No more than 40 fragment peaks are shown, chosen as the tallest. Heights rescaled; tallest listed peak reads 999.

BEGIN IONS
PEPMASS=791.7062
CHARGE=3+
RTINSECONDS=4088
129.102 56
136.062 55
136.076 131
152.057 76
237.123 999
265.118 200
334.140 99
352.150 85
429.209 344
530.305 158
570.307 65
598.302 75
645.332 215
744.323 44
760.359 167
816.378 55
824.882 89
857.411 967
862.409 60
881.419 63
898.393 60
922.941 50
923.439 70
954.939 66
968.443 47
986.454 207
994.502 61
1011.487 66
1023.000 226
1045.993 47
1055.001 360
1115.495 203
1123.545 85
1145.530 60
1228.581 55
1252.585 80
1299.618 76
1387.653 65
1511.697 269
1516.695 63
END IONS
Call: TYSLLM(+15.99)HPDALEEPDDQNRI
P(correct): 99%
Mods: oxidation on M6; Formula: C101H157N27O37S; Precursor error: +0.6 ppm; Intensity explained: 89%; Protein: Low affinity immunoglobulin gamma Fc region receptor II-b (FCGR2B, P31994); Location: 291-310; Neutral mass: 2372.097 Da; Stretches of unproven order: T1-Y2, P8-D9, Q17-I20
Explained peaks: 530.305 is y4, 645.332 is y5, 760.359 is y6, 857.411 is y7, 429.209 is y7 2+, 986.454 is y8, 1115.495 is y9, 1228.581 is y10, 1299.618 is y11, 1511.697 is y13, 824.882 is y14 2+, 898.393 is y15 2+, 954.939 is y16 2+, 1011.487 is y17 2+, 1055.001 is y18 2+, 265.118 is b2, 352.150 is b3, 862.409 is b7, 1145.530 is b10, 1387.653 is b12, 1516.695 is b13, 968.443 is y8-H2O, 922.941 is y16-CH4SO 2+, 1023.000 is y18-CH4SO 2+, 1045.993 is y18-H2O 2+, 334.140 is b3-H2O, 237.123 is a2, 136.076 is imm. Y, 923.439 is y16-CH4SO 2+ isotope

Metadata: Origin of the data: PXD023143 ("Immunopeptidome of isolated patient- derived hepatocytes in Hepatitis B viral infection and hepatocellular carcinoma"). Sampled organism(s): Homo sapiens. Sample preparation did not include digestion with a protease. Precursors were fragmented using HCD; instrument: Orbitrap Fusion Lumos.